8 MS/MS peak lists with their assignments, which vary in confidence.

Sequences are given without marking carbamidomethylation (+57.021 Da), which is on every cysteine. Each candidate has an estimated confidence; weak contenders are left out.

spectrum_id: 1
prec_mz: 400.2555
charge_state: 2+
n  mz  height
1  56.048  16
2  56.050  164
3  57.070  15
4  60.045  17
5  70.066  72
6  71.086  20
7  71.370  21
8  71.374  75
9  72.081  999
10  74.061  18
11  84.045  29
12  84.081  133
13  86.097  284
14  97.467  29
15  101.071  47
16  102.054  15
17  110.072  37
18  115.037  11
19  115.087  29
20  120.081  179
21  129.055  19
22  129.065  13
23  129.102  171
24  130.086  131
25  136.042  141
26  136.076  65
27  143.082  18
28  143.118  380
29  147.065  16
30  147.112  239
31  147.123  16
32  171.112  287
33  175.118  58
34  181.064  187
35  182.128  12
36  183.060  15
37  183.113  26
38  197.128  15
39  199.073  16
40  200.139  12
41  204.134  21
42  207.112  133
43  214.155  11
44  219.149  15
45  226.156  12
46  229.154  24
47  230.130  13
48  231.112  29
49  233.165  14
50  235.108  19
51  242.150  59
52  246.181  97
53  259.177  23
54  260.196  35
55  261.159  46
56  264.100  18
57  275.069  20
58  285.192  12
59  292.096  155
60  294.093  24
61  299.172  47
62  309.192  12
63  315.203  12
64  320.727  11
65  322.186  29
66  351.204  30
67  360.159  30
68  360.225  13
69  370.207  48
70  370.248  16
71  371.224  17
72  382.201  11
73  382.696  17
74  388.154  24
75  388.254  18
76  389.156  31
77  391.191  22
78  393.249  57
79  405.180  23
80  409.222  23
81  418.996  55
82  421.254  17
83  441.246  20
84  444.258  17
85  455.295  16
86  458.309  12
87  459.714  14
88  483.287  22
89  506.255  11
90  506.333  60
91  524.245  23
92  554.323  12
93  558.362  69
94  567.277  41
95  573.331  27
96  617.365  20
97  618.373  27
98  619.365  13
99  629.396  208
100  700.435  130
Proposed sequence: VAAGLQIK
Posterior probability: 90%
Could also be: none in contention
Marked peaks: 147.112 = y1; 260.196 = y2; 388.254 = y3; 558.362 = y5; 629.396 = y6; 315.203 = y6^2; 700.435 = y7; 171.112 = b2; 242.150 = b3; 299.172 = b4; 129.102 = y1-H2O; 130.086 = y1-NH3; 370.248 = y3-H2O; 371.224 = y3-NH3; 143.118 = a2; 214.155 = a3; 115.087 = AA-CO internal; 129.065 = AG internal; 143.082 = AA internal; 370.207 = AGLQ internal; 72.081 = imm(V); 84.045 = imm(Q-NH3); 84.081 = imm(K-NH3); 86.097 = imm(L/I); 101.071 = imm(Q)

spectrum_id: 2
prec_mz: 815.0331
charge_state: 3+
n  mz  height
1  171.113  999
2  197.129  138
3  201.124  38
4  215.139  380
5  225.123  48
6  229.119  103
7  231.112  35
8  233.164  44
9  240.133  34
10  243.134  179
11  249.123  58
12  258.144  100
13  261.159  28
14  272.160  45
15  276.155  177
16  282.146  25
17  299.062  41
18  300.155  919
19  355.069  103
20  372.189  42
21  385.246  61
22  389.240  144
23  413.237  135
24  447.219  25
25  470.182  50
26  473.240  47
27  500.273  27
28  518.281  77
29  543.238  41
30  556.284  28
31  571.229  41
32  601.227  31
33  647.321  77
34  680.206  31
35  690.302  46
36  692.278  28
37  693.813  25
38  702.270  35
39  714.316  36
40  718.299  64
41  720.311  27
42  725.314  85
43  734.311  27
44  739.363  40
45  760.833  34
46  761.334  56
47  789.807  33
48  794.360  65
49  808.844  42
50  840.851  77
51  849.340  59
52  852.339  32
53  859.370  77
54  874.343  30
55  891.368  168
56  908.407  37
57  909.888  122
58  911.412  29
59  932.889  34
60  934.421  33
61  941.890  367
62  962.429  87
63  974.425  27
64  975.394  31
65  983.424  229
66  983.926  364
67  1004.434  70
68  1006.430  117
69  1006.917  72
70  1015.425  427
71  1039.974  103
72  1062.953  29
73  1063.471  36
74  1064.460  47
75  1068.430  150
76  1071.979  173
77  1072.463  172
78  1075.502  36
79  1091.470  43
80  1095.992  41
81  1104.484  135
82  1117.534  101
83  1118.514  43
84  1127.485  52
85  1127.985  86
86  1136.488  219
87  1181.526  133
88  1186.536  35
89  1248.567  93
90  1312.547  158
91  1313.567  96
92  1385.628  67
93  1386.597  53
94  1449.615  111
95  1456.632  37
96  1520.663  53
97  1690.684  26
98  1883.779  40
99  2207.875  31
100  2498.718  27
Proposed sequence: AVEIFTTCAHMICNM[+15.9949]EELEK via the M+1 peak
Posterior probability: 99%
Could also be: none in contention
Marked peaks: 276.155 = y2; 389.240 = y3; 518.281 = y4; 647.321 = y5; 794.360 = y6; 908.407 = y7; 1068.430 = y8; 1181.526 = y9; 1312.547 = y10; 1449.615 = y11; 725.314 = y11^2; 1520.663 = y12; 760.833 = y12^2; 840.851 = y13^2; 891.368 = y14^2; 941.890 = y15^2; 1015.425 = y16^2; 1071.979 = y17^2; 1136.488 = y18^2; 171.113 = b2; 300.155 = b3; 413.237 = b4; 258.144 = y2-H2O; 500.273 = y4-H2O; 1004.434 = y8-CH4SO; 1248.567 = y10-CH4SO; 1385.628 = y11-CH4SO; 808.844 = y13-CH4SO^2; 859.370 = y14-CH4SO^2; 909.888 = y15-CH4SO^2; 932.889 = y15-H2O^2; 983.424 = y16-CH4SO^2; 1006.430 = y16-H2O^2; 1006.917 = y16-NH3^2; 1039.974 = y17-CH4SO^2; 1062.953 = y17-H2O^2; 1063.471 = y17-NH3^2; 1104.484 = y18-CH4SO^2; 1127.485 = y18-H2O^2; 1127.985 = y18-NH3^2; 282.146 = b3-H2O; 272.160 = a3; 385.246 = a4; 201.124 = VE-CO internal; 215.139 = EI-CO internal; 225.123 = EI-H2O internal; 229.119 = VE internal; 231.112 = FT-H2O internal; 233.164 = IF-CO internal; 243.134 = EI internal; 249.123 = FT internal; 261.159 = IF internal; 470.182 = TCAH internal; 761.334 = y12^2 M+1; 983.926 = y16-CH4SO^2 M+1; 1072.463 = y17^2 M+1; 1313.567 = y10 M+1

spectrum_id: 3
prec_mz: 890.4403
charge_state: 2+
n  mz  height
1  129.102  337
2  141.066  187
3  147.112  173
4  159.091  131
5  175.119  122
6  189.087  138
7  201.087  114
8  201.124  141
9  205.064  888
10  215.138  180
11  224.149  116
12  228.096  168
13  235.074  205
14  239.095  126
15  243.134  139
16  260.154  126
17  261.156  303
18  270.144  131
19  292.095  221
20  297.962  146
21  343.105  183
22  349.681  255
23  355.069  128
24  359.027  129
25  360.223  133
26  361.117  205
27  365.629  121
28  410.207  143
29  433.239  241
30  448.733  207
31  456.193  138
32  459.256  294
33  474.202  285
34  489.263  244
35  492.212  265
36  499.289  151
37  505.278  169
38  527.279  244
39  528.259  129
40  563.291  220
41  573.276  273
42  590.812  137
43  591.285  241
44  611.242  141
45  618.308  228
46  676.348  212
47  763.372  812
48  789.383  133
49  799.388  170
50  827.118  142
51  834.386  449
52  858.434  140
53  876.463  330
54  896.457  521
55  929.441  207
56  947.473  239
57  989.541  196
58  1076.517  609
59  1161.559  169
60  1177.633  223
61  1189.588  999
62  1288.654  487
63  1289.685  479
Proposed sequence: M[+15.9949]GSSLVIEISEEEVNK
Posterior probability: 99%
Could also be: none in contention
Marked peaks: 147.112 = y1; 261.156 = y2; 360.223 = y3; 489.263 = y4; 618.308 = y5; 834.386 = y7; 947.473 = y8; 1076.517 = y9; 1189.588 = y10; 1288.654 = y11; 205.064 = b2; 292.095 = b3; 492.212 = b5; 591.285 = b6; 129.102 = y1-H2O; 929.441 = y8-H2O; 141.066 = b2-CH4SO; 228.096 = b3-CH4SO; 361.117 = b4-H2O; 474.202 = b5-H2O; 527.279 = b6-CH4SO; 573.276 = b6-H2O; 563.291 = a6; 858.434 = prec-CH4SO^2; 201.124 = SL internal; 215.138 = IE-CO internal; 243.134 = IE internal

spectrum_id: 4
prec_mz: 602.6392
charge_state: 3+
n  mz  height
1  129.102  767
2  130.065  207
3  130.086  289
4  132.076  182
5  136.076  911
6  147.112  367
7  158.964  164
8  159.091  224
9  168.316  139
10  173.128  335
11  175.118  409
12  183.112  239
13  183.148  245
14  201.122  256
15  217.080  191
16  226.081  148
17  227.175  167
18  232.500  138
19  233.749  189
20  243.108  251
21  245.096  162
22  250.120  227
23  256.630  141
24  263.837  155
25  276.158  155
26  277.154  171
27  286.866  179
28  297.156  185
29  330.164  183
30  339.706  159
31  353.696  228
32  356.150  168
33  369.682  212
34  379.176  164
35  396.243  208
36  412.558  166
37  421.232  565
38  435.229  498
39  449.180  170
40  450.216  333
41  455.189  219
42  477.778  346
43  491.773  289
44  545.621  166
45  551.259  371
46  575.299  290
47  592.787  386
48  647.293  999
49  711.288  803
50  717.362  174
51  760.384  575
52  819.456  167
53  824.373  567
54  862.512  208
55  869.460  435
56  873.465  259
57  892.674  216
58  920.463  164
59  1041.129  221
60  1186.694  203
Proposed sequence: HKETPLYILCTAGM[+15.9949]R
Posterior probability: 98%
Could also be: none in contention
Marked peaks: 175.118 = y1; 379.176 = y3; 450.216 = y4; 551.259 = y5; 711.288 = y6; 356.150 = y6^2; 824.373 = y7; 297.156 = b5^2; 353.696 = b6^2; 869.460 = b7; 435.229 = b7^2; 491.773 = b8^2; 647.293 = y6-CH4SO; 760.384 = y7-CH4SO; 873.465 = y8-CH4SO; 575.299 = b5-H2O; 136.076 = imm(Y)

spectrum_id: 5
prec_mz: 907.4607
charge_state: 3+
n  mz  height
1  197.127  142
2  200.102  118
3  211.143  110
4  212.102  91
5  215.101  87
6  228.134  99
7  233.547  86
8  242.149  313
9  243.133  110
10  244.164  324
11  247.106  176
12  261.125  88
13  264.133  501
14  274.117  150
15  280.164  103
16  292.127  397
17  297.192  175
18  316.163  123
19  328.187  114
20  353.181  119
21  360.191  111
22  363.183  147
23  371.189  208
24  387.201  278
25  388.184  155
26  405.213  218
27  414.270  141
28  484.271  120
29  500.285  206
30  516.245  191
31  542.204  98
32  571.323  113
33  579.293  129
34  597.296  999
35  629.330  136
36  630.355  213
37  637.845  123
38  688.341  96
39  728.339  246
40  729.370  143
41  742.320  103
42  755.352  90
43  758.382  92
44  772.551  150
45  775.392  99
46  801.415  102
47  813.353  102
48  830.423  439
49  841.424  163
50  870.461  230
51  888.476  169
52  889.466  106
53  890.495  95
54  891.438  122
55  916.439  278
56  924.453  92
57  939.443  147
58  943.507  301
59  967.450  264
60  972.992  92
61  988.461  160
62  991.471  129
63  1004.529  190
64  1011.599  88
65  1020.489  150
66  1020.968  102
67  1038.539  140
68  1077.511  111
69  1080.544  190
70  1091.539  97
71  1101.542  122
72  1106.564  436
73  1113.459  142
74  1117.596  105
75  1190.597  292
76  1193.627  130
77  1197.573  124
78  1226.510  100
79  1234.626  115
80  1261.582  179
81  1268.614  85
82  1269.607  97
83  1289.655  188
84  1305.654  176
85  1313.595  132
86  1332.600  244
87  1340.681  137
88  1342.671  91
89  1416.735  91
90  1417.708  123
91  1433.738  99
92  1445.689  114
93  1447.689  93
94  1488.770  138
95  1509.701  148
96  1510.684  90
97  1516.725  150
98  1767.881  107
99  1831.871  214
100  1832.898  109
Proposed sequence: QYIQLELPAFALACLM[+15.9949]LMPHSEK via the M+1 peak
Posterior probability: 99%
Could also be: none in contention
Marked peaks: 363.183 = y3; 597.296 = y5; 728.339 = y6; 841.424 = y7; 988.461 = y8; 1101.542 = y9; 1261.582 = y10; 1332.600 = y11; 1445.689 = y12; 1516.725 = y13; 1831.871 = y16; 916.439 = y16^2; 972.992 = y17^2; 292.127 = b2; 405.213 = b3; 775.392 = b6; 888.476 = b7; 579.293 = y5-H2O; 924.453 = y8-CH4SO; 1197.573 = y10-CH4SO; 1268.614 = y11-CH4SO; 1767.881 = y16-CH4SO; 274.117 = b2-H2O; 387.201 = b3-H2O; 388.184 = b3-NH3; 516.245 = b4-NH3; 629.330 = b5-NH3; 758.382 = b6-NH3; 870.461 = b7-H2O; 1038.539 = b9-H2O; 264.133 = a2; 316.163 = PAF internal; 353.181 = QLE-H2O internal; 371.189 = QLE internal; 484.271 = IQLE internal; 500.285 = PAFAL internal; 571.323 = PAFALA internal; 889.466 = b7 M+1; 1269.607 = y11-CH4SO M+1; 1832.898 = y16 M+1

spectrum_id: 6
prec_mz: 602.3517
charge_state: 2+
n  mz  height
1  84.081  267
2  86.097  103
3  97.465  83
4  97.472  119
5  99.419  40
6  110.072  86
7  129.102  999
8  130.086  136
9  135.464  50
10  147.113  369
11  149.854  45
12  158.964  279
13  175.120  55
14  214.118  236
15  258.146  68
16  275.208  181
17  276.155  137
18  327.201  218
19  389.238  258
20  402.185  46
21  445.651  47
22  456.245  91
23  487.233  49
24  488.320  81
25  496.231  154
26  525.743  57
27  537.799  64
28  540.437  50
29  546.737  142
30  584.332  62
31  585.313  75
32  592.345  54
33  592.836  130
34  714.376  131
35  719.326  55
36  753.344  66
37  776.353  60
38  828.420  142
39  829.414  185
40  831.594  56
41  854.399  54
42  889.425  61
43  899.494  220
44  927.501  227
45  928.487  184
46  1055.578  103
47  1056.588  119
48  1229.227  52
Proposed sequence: no reliable match

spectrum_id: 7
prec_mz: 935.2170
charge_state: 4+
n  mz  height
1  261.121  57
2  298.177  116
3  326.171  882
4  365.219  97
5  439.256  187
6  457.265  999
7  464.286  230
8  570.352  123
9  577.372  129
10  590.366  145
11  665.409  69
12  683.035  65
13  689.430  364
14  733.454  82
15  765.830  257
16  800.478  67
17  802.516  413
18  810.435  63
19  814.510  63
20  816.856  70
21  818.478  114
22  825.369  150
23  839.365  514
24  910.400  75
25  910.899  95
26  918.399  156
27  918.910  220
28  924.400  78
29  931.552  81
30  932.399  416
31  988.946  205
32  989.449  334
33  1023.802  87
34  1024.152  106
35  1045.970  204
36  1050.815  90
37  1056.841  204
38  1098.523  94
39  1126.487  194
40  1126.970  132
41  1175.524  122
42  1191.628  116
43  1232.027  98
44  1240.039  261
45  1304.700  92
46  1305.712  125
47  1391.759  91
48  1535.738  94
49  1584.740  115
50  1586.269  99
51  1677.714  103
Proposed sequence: unassigned

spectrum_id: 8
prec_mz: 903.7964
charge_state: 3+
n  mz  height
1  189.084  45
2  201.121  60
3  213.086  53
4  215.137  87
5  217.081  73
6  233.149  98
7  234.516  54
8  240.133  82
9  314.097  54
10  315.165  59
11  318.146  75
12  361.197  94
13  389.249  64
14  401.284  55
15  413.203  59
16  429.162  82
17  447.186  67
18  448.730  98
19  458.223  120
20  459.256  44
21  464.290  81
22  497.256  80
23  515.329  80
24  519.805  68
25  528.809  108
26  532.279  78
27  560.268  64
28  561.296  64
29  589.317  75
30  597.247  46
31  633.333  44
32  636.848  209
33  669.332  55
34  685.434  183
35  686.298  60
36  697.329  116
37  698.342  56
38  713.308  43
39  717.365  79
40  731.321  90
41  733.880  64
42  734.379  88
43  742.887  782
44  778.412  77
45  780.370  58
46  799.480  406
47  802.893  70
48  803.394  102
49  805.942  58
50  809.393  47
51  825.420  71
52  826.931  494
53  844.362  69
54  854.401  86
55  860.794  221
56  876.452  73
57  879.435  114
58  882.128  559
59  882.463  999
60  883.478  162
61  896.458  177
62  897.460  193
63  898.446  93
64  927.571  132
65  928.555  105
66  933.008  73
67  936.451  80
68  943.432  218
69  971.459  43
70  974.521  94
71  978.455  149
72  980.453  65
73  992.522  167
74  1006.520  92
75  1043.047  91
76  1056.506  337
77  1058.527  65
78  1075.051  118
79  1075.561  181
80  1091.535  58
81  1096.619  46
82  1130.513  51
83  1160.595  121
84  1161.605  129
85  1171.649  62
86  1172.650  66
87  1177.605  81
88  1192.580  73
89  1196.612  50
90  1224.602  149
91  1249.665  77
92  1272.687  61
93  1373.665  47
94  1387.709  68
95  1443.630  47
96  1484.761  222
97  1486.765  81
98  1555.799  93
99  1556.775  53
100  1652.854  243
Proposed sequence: GLM[+15.9949]ELHM[+15.9949]VLPAPDTDEKNGLNLLR via the M+1 peak
Posterior probability: 99%
Could also be: none in contention
Marked peaks: 401.284 = y3; 515.329 = y4; 685.434 = y6; 799.480 = y7; 927.571 = y8; 464.290 = y8^2; 528.809 = y9^2; 1171.649 = y10; 1272.687 = y11; 636.848 = y11^2; 1387.709 = y12; 1484.761 = y13; 742.887 = y13^2; 1555.799 = y14; 778.412 = y14^2; 1652.854 = y15; 826.931 = y15^2; 883.478 = y16^2; 933.008 = y17^2; 1006.520 = y18^2; 1075.051 = y19^2; 318.146 = b3; 447.186 = b4; 560.268 = b5; 697.329 = b6; 844.362 = b7; 943.432 = b8; 1056.506 = b9; 1224.602 = b11; 519.805 = y9-H2O^2; 733.880 = y13-H2O^2; 734.379 = y13-NH3^2; 974.521 = y18-CH4SO^2; 1043.047 = y19-CH4SO^2; 633.333 = b6-CH4SO; 780.370 = b7-CH4SO; 879.435 = b8-CH4SO; 992.522 = b9-CH4SO; 1160.595 = b11-CH4SO; 532.279 = a5; 669.332 = a6; 1196.612 = a11; 882.128 = prec-CH4SO^3; 897.460 = prec-H2O^3; 189.084 = DT-CO internal; 213.086 = PD internal; 217.081 = DT internal; 429.162 = PDTD internal; 497.256 = LHM[+15.9949]V internal; 597.247 = PAPDTD internal; 686.298 = PDTDEK internal; 698.342 = b6 M+1; 882.463 = prec-CH4SO^3 M+1; 1075.561 = y19^2 M+1; 1161.605 = b11-CH4SO M+1; 1172.650 = y10 M+1

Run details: Biological source: Homo sapiens. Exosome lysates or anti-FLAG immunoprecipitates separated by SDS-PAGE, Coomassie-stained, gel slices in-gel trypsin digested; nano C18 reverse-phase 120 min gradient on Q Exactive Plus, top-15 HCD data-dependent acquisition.